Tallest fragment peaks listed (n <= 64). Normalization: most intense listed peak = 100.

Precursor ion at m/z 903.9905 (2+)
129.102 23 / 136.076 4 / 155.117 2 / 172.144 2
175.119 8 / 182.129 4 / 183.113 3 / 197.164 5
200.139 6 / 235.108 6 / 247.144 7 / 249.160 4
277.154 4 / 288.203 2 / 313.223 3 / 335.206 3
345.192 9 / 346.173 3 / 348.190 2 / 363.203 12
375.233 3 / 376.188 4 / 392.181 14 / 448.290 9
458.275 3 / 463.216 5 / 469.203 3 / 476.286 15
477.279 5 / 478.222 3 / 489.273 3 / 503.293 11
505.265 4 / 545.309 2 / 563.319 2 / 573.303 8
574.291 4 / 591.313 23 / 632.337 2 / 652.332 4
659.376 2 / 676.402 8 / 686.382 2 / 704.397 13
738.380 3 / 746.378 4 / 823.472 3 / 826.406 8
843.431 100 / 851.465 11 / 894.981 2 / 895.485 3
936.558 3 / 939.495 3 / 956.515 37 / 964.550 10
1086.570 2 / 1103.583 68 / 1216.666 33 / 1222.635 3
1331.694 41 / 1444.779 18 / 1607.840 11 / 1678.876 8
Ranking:
1) KAYLDIFLPNEQSIR | near certain
Modifications: none
Formula: C83H131N21O24
Neutral mass: 1805.966 Da
Residues whose order the peaks leave open: none
Annotation: 175.12 (y1) | 288.20 (y2) | 375.23 (y3) | 503.29 (y4) | 632.34 (y5) | 746.38 (y6) | 843.43 (y7) | 956.52 (y8) | 1103.58 (y9) | 1216.67 (y10) | 1331.69 (y11) | 1444.78 (y12) | 1607.84 (y13) | 1678.88 (y14) | 200.14 (b2) | 363.20 (b3) | 476.29 (b4) | 591.31 (b5) | 704.40 (b6) | 851.47 (b7) | 964.55 (b8) | 826.41 (y7-NH3) | 939.50 (y8-NH3) | 182.13 (b2-H2O) | 183.11 (b2-NH3) | 345.19 (b3-H2O) | 346.17 (b3-NH3) | 458.28 (b4-H2O) | 573.30 (b5-H2O) | 574.29 (b5-NH3) | 686.38 (b6-H2O) | 172.14 (a2) | 335.21 (a3) | 448.29 (a4) | 563.32 (a5) | 676.40 (a6) | 823.47 (a7) | 936.56 (a8) | 894.98 (parent-H2O^2) | 895.49 (parent-NH3^2) | 235.11 (int(AY)) | 249.16 (int(YL-CO)) | 277.15 (int(YL)) | 348.19 (int(AYL)) | 376.19 (int(DIF)) | 392.18 (int(YLD)) | 463.22 (int(AYLD)) | 469.20 (int(PNEQ)) | 489.27 (int(LDIF)) | 505.27 (int(YLDI)) | 136.08 (imm Y)

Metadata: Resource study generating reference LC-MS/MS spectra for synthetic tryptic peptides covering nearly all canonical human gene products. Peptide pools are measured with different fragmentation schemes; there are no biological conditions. Sample details: run type: standard. The fragmentation method was HCD. These are synthetic peptides, not a digest.